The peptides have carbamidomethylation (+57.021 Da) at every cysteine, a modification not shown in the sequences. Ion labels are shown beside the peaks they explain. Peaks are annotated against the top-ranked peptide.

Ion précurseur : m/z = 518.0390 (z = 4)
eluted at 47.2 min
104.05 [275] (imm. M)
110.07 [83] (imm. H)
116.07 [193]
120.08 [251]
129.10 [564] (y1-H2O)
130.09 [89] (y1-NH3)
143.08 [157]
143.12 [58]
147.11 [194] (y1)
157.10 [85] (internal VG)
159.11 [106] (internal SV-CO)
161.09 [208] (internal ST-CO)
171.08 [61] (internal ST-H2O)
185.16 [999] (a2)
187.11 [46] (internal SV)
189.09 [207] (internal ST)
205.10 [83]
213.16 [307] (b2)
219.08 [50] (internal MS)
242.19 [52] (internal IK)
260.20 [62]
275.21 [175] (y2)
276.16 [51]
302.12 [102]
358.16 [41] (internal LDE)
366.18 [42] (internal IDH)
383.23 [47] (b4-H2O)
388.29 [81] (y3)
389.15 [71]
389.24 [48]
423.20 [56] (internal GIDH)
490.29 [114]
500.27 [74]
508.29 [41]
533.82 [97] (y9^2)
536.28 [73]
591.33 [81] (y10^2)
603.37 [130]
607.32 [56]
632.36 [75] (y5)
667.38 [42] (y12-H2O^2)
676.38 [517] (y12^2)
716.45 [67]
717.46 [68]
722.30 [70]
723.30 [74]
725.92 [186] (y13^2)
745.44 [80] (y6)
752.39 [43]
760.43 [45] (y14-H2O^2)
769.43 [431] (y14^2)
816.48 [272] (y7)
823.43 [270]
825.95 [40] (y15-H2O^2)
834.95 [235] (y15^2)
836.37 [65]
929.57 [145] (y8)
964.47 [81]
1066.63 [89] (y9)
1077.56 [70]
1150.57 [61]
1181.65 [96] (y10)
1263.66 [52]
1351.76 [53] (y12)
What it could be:
  VISTMSVGIDHLALDEIKK (99%)
PTMs: none; Theoretical neutral mass: 2068.1238 Da; Precursor error: +1.5 ppm; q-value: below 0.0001; Protein: Glyoxylate reductase/hydroxypyruvate reductase (GRHPR, Q9UBQ7); Residues: 77-95; Organism: Homo sapiens; Measured neutral mass: 2068.127 Da; Residues whose order the peaks leave open: V1-I2, S3-T4, G8-I9, D15-E16

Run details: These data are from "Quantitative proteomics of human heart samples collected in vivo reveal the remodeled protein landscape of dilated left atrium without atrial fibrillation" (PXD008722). The sample was obtained from Homo sapiens. The sample: material: right atrium biopsy; clinical group: mitral valve regurgitation; fraction: 5. The proteins had been digested by trypsin. Instrument = Q Exactive; fragmentation = HCD.